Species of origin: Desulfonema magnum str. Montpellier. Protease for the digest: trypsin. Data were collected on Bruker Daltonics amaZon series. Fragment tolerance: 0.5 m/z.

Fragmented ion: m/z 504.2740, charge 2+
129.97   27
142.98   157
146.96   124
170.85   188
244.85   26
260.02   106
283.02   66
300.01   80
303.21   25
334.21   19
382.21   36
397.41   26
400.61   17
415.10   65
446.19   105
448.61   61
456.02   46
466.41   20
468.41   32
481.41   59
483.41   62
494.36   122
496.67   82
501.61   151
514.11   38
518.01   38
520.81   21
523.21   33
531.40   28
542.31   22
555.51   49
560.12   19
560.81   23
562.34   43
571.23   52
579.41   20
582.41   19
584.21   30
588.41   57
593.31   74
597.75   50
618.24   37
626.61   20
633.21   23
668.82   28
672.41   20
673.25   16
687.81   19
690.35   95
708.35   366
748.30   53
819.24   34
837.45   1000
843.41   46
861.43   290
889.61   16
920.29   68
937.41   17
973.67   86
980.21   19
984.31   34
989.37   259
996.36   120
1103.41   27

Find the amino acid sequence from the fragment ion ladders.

Neutral precursor mass: 1006.533 Da, from m/z 504.2740 at charge 2+.

y ladder, starting at 19.018 for water plus a proton, read from the C-terminus:
y1 146.96: +127.94 = K/Q
y2 260.02: +113.06 = L/I
y3 446.19: +186.17 = W
y4 593.31: +147.12 = F
y5 708.35: +115.04 = D
y6 837.45: +129.10 = E
End of the y ladder to MH+: 170.09 = possibly A + V, or G + L/I

From the N-terminus, the b series, with one proton (1.007) as its origin:
b2 170.85: +169.84 = possibly A + V, or G + L/I
b3 300.01: +129.16 = E
b4 415.10: +115.09 = D
b5 562.34: +147.24 = F
b6 748.30: +185.96 = W
b7 861.43: +113.13 = L/I
Delta (MH+ - H2O - last b): 128.10 = K/Q

That gives (169.84 Da)EDFWL(K/Q); these steps do not settle the rest. L is written for L/I.

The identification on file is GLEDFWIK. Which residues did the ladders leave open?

Gap 169.84 -> GL (170.106)
Whole peptide: calculated 1006.512 Da, measured 1006.533.

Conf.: 99%
Assigned peaks:
129.97: y1-NH3+
142.98: a2+
146.96: y1+
170.85: b2+
260.02: y2+
300.01: b3+
415.10: b4+
446.19: y3+
562.34: b5+
593.31: y4+
690.35: y5-H2O+
708.35: y5+
748.30: b6+
819.24: y6-H2O+
837.45: y6+
843.41: b7-H2O+
861.43: b7+